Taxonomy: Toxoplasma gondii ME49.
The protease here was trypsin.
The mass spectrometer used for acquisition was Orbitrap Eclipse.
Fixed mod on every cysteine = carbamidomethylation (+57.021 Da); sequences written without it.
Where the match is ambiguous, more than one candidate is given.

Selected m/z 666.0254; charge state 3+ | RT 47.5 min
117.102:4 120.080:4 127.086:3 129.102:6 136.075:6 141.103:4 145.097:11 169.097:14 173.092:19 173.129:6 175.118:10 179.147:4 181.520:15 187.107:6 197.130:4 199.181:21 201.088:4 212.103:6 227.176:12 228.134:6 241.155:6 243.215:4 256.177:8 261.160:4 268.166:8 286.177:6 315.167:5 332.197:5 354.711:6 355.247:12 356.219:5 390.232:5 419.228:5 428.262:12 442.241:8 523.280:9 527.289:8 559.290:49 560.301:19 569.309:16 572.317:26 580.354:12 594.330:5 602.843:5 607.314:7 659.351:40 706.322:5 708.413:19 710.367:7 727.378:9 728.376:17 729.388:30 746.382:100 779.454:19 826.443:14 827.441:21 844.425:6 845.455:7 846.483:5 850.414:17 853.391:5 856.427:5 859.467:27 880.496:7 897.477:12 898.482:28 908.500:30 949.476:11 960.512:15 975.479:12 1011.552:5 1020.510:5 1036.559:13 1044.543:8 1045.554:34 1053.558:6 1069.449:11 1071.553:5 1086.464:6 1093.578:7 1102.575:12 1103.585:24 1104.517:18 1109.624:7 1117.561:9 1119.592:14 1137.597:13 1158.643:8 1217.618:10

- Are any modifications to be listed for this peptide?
  No, nothing to report.

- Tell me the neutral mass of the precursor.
  The value is 1995.054 Da, the product of (m/z − 1.00728) and 3.

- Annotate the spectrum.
  120.080 = b2-NH3++; 175.118 = y1; 197.130 = internal VP; 201.088 = internal AE; 256.177 = b2; 354.711 = b6++; 355.247 = b3; 390.232 = b7++; 428.262 = y4; 560.301 = b10-H2O++; 569.309 = b10++; 572.317 = y6; 580.354 = b5; 659.351 = y7; 708.413 = b6; 728.376 = y8-H2O; 746.382 = y8; 779.454 = b7; 859.467 = y9; 880.496 = a8; 908.500 = b8; 960.512 = y10; 1036.559 = b9; 1071.553 = y11-NH3; 1119.592 = b10-H2O; 1137.597 = b10; 1217.618 = y12

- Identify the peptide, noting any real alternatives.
  1. VRVPQQAEQTLSSGSPVGR - almost certain
Likely interfering peptide: TALFAVEGVHASK (2+, m/z 665.36): 173.092 = b2; 286.177 = b3; 442.241 = y4; 727.378 = y7; 826.443 = y8; 897.477 = y9